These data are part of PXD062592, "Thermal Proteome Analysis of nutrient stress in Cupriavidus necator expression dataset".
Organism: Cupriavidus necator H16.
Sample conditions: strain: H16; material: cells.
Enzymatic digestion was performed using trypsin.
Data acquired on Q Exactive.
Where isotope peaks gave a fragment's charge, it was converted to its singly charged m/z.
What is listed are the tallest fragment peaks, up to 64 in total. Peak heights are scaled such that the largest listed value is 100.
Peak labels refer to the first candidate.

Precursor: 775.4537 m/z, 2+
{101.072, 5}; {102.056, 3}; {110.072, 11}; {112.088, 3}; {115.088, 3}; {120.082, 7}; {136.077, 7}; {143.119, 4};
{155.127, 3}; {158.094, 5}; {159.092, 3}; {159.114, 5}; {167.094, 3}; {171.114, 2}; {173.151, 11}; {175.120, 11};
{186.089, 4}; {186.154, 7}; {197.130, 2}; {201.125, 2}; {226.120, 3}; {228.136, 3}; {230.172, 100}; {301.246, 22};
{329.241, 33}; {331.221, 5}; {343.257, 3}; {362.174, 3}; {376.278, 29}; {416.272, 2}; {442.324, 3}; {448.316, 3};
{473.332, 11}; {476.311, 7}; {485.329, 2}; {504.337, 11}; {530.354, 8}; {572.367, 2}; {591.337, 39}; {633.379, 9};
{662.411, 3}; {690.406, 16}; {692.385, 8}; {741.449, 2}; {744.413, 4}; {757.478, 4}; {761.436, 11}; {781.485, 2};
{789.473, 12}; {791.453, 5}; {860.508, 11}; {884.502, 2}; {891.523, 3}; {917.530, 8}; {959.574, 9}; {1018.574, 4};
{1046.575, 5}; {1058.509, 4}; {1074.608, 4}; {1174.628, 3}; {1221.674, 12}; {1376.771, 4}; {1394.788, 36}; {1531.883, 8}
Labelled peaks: 376.28 y1 | 504.34 y2 | 633.38 y3 | 761.44 y4 | 860.51 y5 | 959.57 y6 | 1074.61 y7 | 1221.67 y8 | 329.24 b1 | 476.31 b2 | 591.34 b3 | 690.41 b4 | 789.47 b5 | 917.53 b6 | 1046.58 b7 | 1174.63 b8 | 744.41 y4-NH3 | 301.25 a1 | 448.32 a2 | 662.41 a4 | 228.14 int VQ | 362.17 int FDV | 101.07 immonium Q | 102.06 immonium E | 120.08 immonium F | 230.17 cleaved tag
Possible identities:
  (tmt)-VFDVVQEQK(tmt) [near certain]
Modifications: a TMT 6/10/11-plex tag on the N-terminus and a TMT 6/10/11-plex tag on K9
Molecular formula: C65[13C]8H118N14[15N]2O20
Calculated monoisotopic mass: 1548.8917 Da
Share of listed intensity explained: 64%
Backbone bonds with an ion: 8 of 8
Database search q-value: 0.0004
Measured neutral mass: 1548.893 Da
Order not shown by the fragments: none